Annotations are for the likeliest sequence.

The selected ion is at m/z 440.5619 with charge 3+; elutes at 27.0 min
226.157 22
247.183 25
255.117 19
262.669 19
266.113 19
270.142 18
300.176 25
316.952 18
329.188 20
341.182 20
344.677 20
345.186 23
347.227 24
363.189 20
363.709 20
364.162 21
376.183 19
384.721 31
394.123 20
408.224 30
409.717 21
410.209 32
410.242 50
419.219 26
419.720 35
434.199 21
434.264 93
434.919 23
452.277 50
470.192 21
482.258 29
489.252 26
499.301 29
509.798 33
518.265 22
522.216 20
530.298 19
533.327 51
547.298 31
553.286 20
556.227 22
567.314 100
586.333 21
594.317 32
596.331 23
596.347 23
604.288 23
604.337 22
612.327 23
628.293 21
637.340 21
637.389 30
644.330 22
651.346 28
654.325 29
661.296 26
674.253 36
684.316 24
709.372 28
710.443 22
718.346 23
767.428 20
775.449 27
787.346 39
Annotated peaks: y3 347.23 | y4 434.26 | y8++ 452.28 | y9++ 509.80 | y5 533.33 | y10++ 567.31 | b6 674.25 | y7 775.45 | b7 787.35
Assignment: GEN[Deamidated]DKELVSTVK (near certain, 98%)
Mods: deamidation on N3 | Molecular formula: C55H94N14O23 | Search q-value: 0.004 | Measured neutral mass: 1318.664 Da | Order not fixed by the main ion series: G1-E2, T10-K12

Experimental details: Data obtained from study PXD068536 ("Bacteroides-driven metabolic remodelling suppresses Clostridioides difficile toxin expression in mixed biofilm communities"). The sample was obtained from Phocaeicola dorei CL02T00C15. Cleavage enzyme: trypsin. Run on timsTOF Pro.